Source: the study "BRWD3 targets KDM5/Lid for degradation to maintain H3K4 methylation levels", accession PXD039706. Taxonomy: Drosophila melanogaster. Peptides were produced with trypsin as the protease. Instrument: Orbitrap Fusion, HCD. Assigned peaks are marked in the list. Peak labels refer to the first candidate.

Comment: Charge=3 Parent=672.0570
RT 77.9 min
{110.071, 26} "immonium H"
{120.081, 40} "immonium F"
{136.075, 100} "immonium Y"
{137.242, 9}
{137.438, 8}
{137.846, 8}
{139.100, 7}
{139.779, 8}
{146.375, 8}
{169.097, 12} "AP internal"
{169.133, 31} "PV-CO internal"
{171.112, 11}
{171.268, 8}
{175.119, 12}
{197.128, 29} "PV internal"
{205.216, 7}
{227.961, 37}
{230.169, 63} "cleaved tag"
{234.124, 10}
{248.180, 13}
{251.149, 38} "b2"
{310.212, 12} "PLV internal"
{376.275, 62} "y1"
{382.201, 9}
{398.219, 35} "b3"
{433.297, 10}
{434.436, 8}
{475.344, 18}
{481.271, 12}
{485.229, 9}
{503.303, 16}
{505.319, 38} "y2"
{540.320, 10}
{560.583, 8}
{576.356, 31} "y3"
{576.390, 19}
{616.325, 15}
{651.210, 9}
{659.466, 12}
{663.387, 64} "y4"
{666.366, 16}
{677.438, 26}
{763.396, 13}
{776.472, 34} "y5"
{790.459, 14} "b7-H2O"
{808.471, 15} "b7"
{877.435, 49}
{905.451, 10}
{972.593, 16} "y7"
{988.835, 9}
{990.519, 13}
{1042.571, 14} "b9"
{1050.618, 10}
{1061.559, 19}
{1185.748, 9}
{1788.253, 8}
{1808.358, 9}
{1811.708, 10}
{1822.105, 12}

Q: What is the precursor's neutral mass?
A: From (m/z − 1.00728) × 3 we get 2013.149 Da.

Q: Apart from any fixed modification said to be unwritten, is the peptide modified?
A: Yes, this peptide has a TMT 6/10/11-plex tag on K16.

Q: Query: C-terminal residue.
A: K (lysine).

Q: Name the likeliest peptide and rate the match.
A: IHFPLVTYAPVISAEK[+229.1629]
Confidence: very high, 99%